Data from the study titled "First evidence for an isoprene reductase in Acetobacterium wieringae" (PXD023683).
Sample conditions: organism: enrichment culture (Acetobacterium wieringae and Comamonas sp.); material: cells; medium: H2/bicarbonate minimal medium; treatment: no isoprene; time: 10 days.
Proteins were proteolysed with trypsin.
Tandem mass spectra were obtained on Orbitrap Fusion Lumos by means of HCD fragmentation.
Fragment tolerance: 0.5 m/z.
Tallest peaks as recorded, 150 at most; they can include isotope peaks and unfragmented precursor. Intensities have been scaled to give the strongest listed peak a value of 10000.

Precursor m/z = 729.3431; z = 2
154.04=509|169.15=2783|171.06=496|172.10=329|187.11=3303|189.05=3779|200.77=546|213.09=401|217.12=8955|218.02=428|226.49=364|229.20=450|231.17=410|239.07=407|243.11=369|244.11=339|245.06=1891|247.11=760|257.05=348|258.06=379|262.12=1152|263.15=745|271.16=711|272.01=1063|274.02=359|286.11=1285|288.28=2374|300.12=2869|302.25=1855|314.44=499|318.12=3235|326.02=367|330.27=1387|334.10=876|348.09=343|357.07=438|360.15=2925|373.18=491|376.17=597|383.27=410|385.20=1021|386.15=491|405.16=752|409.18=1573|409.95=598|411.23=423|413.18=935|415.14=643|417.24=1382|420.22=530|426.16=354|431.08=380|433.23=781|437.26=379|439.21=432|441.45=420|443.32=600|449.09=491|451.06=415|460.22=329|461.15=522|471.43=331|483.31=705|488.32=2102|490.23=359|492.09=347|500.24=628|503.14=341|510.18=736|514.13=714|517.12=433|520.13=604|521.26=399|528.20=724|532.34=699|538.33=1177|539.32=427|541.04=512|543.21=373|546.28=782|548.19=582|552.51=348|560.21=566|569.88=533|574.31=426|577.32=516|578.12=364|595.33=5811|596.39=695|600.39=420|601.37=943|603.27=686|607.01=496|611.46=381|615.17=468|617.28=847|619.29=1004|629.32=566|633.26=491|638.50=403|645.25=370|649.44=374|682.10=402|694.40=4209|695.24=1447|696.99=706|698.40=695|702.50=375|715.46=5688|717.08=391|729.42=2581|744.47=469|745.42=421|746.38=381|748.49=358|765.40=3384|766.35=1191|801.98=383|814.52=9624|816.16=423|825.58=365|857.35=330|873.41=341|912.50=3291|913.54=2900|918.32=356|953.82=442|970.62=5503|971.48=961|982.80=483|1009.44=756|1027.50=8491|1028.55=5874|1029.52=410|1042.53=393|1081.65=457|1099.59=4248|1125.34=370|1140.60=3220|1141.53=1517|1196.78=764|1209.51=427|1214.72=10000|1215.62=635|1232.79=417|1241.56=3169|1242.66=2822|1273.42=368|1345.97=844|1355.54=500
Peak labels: 262.12 y2 | 409.18 y3 | 538.33 y4 | 595.33 y5 | 694.40 y6 | 765.40 y7 | 912.50 y8 | 1027.50 y9 | 1140.60 y10 | 1241.56 y11 | 217.12 b2 | 318.12 b3 | 546.28 b5 | 245.06 y2-NH3 | 577.32 y5-H2O | 300.12 b3-H2O | 413.18 b4-H2O | 528.20 b5-H2O | 189.05 a2 | 539.32 y4 iso1 | 596.39 y5 iso1 | 695.24 y6 iso1 | 766.35 y7 iso1 | 1028.55 y9 iso1 | 1141.53 y10 iso1 | 1242.66 y11 iso1
Best match: SETIDFAVGEFDK
Match confidence: very strong, 99%
Modified residues: none; Calculated mass: 1456.6722 Da; Share of listed intensity explained: 39%; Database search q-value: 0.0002; Neutral mass: 1456.672 Da